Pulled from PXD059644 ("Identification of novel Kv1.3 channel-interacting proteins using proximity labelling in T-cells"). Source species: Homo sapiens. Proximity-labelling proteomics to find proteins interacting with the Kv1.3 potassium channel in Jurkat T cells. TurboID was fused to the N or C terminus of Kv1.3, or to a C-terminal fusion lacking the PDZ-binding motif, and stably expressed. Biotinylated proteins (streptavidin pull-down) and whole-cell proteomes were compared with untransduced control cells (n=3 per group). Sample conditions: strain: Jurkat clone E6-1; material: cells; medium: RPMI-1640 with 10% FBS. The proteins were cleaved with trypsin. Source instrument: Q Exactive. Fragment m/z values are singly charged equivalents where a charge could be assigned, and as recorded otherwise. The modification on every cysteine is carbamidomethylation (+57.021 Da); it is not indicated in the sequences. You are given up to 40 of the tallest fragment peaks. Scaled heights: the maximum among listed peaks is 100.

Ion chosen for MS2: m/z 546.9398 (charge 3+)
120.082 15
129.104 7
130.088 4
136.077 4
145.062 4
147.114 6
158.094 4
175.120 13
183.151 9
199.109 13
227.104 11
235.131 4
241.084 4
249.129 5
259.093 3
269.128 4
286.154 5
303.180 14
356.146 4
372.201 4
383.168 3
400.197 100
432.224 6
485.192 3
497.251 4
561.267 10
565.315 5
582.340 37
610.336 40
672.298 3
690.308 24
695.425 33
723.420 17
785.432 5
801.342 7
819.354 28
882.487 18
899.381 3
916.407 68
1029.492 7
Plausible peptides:
  RENPLLPEEEEQR	high, 99%
Modifications: none; Chemical formula: C68H111N21O26; Theoretical neutral mass: 1637.8009 Da; Precursor mass error: -2.0 ppm; Intensity explained: 85%; Bond coverage: 11 of 12; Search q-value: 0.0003; Source protein: Eukaryotic translation initiation factor 4 gamma 2 (EIF4G2, P78344); Protein's organism: Homo sapiens; Observed mass: 1637.798 Da
Peak identities: 158.094 (y1-NH3); 175.120 (y1); 199.109 (internal-PE-CO); 227.104 (internal-PE); 241.084 (internal-EE-H2O); 249.129 (b4²⁺); 259.093 (internal-EE); 269.128 (b2-NH3); 286.154 (b2); 303.180 (y2); 356.146 (internal-PEE); 372.201 (a3); 383.168 (b3-NH3); 400.197 (b3); 432.224 (y3); 485.192 (internal-PEEE); 497.251 (b4); 561.267 (y4); 582.340 (a5); 610.336 (b5); 672.298 (y5-H2O); 690.308 (y5); 695.425 (a6); 723.420 (b6); 801.342 (y6-H2O); 819.354 (y6); 899.381 (y7-NH3); 916.407 (y7); 1029.492 (y8)